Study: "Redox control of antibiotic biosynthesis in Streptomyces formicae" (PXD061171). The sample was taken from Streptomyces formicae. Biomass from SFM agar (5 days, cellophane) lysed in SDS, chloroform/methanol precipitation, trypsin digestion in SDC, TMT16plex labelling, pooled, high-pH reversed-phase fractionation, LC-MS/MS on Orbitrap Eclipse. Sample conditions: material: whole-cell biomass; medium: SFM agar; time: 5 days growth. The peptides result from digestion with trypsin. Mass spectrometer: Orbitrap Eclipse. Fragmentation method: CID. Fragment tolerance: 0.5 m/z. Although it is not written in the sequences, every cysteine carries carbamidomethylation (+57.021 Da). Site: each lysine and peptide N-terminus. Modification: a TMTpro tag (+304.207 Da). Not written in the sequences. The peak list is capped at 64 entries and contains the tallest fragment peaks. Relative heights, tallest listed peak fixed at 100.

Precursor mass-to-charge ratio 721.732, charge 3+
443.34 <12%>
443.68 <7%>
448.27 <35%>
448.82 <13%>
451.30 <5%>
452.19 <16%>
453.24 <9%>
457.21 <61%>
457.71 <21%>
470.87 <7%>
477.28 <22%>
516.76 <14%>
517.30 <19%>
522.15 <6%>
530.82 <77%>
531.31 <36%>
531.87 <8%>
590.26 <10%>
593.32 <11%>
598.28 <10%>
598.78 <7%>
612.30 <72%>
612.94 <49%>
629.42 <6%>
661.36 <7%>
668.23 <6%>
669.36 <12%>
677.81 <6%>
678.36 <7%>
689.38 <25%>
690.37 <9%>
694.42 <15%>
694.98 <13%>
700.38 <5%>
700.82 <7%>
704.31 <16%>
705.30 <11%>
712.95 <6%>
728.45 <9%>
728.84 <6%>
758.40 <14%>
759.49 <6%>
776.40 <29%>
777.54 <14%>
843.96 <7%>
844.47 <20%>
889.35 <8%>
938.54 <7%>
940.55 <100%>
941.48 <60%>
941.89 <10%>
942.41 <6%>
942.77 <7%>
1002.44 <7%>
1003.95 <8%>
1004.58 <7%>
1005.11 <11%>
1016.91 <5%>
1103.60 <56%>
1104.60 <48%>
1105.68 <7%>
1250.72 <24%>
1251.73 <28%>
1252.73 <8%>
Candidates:
#1 GDLVSHFYPDVIEVLR	99%
Elemental formula: C94[13C]7H156N22[15N]2O28
Monoisotopic mass: 2162.1696 Da
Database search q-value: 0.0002
Protein: Multifunctional fusion protein (mtnB, A0A291Q4R2)
Protein positions: 108-123
Taxon: Streptomyces formicae
Measured neutral mass: 2162.174 Da
Residues the ladder does not order: G1-D2, P9-D10, I12-V14, L15-R16
Peaks accounted for:
* 629.42 = y5
* 728.45 = y6
* 940.55 = y8
* 470.87 = y8(2+)
* 1103.60 = y9
* 1250.72 = y10
* 694.42 = y11(2+)
* 843.96 = y14(2+)
* 477.28 = b2
* 590.26 = b3
* 689.38 = b4
* 776.40 = b5
* 457.21 = b6(2+)
* 530.82 = b7(2+)
* 612.30 = b8(2+)
* 938.54 = b14(2+)
* 728.84 = y12-H2O(2+)
* 758.40 = b5-H2O
* 690.37 = b4 iso1
* 759.49 = b5-H2O iso1
* 777.54 = b5 iso1
* 941.48 = y8 iso1
* 1104.60 = y9 iso1